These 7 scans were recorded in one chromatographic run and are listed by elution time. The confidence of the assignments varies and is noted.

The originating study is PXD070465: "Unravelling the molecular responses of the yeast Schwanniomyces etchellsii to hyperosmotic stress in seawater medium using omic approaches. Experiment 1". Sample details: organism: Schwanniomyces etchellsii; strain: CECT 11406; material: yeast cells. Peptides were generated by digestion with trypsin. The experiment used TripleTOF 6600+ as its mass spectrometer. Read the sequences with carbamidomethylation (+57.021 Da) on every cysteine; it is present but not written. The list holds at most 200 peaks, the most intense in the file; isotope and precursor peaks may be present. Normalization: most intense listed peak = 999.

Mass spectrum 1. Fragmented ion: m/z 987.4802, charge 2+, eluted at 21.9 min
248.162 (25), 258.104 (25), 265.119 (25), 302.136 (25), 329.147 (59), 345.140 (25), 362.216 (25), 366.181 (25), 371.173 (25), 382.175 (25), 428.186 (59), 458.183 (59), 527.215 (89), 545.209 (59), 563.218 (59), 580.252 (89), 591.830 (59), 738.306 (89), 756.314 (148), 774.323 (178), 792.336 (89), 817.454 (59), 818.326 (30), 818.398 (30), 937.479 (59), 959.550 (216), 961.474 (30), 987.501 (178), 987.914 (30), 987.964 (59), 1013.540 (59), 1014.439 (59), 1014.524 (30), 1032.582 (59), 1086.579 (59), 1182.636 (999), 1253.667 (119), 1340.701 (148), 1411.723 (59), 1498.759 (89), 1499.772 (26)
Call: EASSTSASAPPGNSWAAALAK 90%
Mods: none
Monoisotopic mass: 1972.9490 Da
Neutral mass: 1972.946 Da
Stretches of unproven order: E1-T5, P10-N13, S14-K21
What each peak is:
- 458.18: b5-H2O
- 545.21: b6-H2O
- 774.32: b9-H2O
- 792.34: b9
- 817.45: y8
- 1182.64: y12
- 1253.67: y13
- 1340.70: y14
- 1411.72: y15
- 1498.76: y16
- 1499.77: y16+i

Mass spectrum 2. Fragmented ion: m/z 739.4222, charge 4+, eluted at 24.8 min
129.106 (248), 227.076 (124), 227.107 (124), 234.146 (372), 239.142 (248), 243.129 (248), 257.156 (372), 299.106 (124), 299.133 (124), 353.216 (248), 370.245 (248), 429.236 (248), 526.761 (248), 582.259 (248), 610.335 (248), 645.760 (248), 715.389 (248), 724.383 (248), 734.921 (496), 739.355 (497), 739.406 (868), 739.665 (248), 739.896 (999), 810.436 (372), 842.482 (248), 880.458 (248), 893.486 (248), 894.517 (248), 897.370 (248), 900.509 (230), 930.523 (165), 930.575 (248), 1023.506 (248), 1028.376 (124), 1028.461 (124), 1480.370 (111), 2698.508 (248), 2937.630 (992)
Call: QKLTSRPGLNLKPIDFESVKQDLISK 60%
Neutral mass: 2953.660 Da
What each peak is:
- 234.15: y2
- 257.16: b2
- 353.22: b3-NH3
- 370.25: b3
- 429.24: int(DLIS)
- 715.39: y19^3
- 734.92: prec-H2O^4
- 930.52: y16^2
- 930.58: y8
- 2698.51: y24

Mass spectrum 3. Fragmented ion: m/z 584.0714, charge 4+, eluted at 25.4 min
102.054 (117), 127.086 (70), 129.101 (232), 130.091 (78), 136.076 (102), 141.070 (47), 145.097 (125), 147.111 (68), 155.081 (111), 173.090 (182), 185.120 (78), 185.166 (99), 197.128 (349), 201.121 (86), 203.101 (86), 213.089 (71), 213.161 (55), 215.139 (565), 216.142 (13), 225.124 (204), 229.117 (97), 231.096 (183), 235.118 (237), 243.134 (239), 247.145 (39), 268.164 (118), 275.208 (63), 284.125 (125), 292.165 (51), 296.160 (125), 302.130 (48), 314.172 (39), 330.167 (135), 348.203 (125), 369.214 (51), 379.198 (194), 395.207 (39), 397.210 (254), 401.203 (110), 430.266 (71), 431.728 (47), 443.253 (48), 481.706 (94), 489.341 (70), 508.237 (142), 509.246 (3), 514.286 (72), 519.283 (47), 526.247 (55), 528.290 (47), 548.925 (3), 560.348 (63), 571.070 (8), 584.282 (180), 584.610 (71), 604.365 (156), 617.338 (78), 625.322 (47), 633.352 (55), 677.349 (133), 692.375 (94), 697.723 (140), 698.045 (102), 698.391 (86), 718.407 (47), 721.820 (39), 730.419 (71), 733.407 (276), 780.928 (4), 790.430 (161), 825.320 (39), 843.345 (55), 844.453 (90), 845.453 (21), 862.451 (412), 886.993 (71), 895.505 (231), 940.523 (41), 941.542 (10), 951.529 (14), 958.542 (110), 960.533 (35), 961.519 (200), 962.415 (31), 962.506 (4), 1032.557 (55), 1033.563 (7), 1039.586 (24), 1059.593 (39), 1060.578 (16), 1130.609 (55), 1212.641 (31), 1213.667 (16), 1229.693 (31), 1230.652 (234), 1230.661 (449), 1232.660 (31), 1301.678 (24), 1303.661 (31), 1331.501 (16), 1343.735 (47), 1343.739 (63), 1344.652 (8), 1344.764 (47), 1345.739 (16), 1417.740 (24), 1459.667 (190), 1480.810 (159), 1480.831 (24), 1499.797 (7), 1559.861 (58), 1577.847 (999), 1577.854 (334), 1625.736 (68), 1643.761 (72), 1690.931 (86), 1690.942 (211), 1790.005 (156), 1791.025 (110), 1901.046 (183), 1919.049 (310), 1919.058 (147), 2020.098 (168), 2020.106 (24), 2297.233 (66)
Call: ELATEVLPHLPTAVEEDTLKK 99%
Mods: none
Monoisotopic mass: 2332.2526 Da
Neutral mass: 2332.256 Da
Stretches of unproven order: E1-L2, P11-T12, T18-L19
What each peak is:
- 102.05: a1
- 129.10: y1-H2O
- 145.10: int(AT-CO)
- 147.11: y1
- 155.08: int(AT-H2O)
- 173.09: int(AT)
- 185.17: int(VL-CO)
- 203.10: int(TE-CO)
- 213.09: int(TE-H2O)
- 213.16: int(VL)
- 215.14: a2
- 216.14: a2+i
- 225.12: b2-H2O
- 229.12: int(EV)
- 231.10: int(TE)
- 235.12: int(PH)
- 243.13: b2
- 275.21: y2
- 296.16: b3-H2O
- 314.17: b3
- 330.17: int(TEV)
- 348.20: int(LPH)
- 369.21: int(PTAV)
- 397.21: b4-H2O
- 401.20: int(ATEV)
- 431.73: y7^2
- 443.25: int(TEVL)
- 489.34: y4
- 526.25: b5-H2O
- 604.37: y5
- 617.34: int(PHLPTA)
- 625.32: b6-H2O
- 697.72: y19^3
- 733.41: y6
- 780.93: y14-NH3^2
- 844.45: y7-H2O
- 845.45: y7-H2O+i
- 862.45: y7
- 886.99: y16-NH3^2
- 895.51: y16^2
- 951.53: y17-NH3^2
- 961.52: y8
- 1032.56: y9
- 1033.56: y9+i
- 1212.64: y11-H2O
- 1230.66: y11
- 1343.74: y12
- 1480.81: y13
- 1559.86: y14-H2O
- 1577.85: y14
- 1690.94: y15
- 1790.01: y16
- 1901.05: y17-H2O
- 1919.05: y17
- 2020.10: y18

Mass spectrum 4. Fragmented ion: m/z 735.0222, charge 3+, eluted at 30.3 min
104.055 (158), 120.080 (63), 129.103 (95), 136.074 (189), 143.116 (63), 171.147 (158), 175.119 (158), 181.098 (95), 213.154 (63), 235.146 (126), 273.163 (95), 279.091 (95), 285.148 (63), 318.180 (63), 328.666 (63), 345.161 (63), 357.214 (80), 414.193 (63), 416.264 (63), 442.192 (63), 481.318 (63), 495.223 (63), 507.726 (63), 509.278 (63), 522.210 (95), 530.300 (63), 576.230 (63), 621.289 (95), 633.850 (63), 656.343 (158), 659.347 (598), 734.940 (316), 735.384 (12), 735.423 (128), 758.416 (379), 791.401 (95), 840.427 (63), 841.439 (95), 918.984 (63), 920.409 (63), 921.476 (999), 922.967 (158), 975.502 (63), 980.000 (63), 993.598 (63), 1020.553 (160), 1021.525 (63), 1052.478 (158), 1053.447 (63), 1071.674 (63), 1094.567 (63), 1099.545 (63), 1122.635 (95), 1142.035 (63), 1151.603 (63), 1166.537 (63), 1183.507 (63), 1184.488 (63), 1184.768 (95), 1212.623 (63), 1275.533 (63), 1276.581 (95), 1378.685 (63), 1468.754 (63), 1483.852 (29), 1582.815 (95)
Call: AVFAAADEYNMVYVENQIR 99%
Mods: none
Monoisotopic mass: 2202.0416 Da
Neutral mass: 2202.045 Da
Stretches of unproven order: A1-F3, A4-N10, Q17-I18
What each peak is:
- 104.06: Imm-M
- 120.08: Imm-F
- 136.07: Imm-Y
- 143.12: a2
- 175.12: y1
- 318.18: b3
- 345.16: int(NMV)
- 416.26: y3
- 530.30: y4
- 659.35: y5
- 758.42: y6
- 920.41: b9-H2O
- 921.48: y7
- 1020.55: y8
- 1052.48: b10
- 1151.60: y9
- 1183.51: b11

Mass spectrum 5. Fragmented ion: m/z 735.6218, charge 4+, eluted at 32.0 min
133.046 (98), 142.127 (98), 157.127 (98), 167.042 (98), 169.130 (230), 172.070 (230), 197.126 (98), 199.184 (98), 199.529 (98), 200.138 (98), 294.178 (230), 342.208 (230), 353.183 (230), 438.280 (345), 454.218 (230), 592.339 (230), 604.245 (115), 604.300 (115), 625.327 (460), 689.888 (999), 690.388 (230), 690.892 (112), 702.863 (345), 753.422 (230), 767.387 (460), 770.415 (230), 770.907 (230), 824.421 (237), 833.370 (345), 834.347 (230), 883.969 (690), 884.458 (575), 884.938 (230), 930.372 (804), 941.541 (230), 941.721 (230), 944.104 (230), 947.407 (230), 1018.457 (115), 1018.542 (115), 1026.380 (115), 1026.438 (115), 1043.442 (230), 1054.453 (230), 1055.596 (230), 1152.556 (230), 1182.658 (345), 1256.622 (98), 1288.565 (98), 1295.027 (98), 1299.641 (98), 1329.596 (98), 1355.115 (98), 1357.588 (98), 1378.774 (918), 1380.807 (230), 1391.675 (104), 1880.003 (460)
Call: NINSEMSGNIIDLCPVGALTSKPYAFK 90%
Mods: only the fixed ones
Monoisotopic mass: 2938.4569 Da
Neutral mass: 2938.458 Da
Stretches of unproven order: N1-N3, S4-N9, L13-C14, P15-V16, G17-S21, P23-A25, F26-K27
What each peak is:
- 172.07: int(GN)
- 200.14: a2
- 294.18: y2
- 625.33: y5
- 689.89: y13^2
- 690.39: y13^2+i
- 690.89: y13^2+2i
- 753.42: y6
- 883.97: y16^2
- 930.37: b9-NH3
- 947.41: b9
- 1043.44: b10-NH3
- 1182.66: y11
- 1288.57: b12
- 1299.64: y24^2
- 1378.77: y13
- 1880.00: y17

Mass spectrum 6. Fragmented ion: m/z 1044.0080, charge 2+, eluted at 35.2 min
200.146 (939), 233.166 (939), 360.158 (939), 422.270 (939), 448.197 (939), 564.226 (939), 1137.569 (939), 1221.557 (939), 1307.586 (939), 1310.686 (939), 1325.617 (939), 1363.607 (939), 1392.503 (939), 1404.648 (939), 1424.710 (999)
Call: FIDISSVANYVTGCDQLGK 60%
Neutral mass: 2086.001 Da
What each peak is:
- 233.17: a2
- 1307.59: y12-H2O
- 1310.69: b12
- 1325.62: y12
- 1424.71: y13

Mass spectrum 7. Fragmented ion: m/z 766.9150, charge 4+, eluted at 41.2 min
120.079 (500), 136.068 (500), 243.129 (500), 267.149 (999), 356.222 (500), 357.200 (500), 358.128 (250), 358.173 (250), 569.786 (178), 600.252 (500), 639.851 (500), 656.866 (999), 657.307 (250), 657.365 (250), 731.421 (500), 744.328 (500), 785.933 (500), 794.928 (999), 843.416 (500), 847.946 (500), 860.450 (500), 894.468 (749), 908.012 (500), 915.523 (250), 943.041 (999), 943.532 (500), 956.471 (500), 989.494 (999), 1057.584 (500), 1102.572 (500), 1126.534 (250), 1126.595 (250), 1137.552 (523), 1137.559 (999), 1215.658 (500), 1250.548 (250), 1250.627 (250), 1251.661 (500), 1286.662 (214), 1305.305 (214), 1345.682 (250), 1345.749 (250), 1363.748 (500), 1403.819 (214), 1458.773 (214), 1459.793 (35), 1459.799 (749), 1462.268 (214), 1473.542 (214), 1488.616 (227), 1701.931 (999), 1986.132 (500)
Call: FFVGDKLSGADIILEFPLIENLTDNKR 90%
Mods: none
Monoisotopic mass: 3063.6281 Da
Neutral mass: 3063.631 Da
Stretches of unproven order: F1-S8, A10-D11, N21-R27
What each peak is:
- 120.08: Imm-F
- 267.15: a2
- 358.17: int(DNK)
- 656.87: y11^2
- 657.37: y11^2+i
- 794.93: y13^2
- 843.42: y7-NH3
- 860.45: y7
- 894.47: b8
- 908.01: y15^2
- 989.49: y8
- 1057.58: y18^2
- 1102.57: y9
- 1137.56: b11
- 1215.66: y10
- 1250.63: b12
- 1363.75: b13
- 1458.77: b14-H2O
- 1459.80: y12
- 1701.93: y14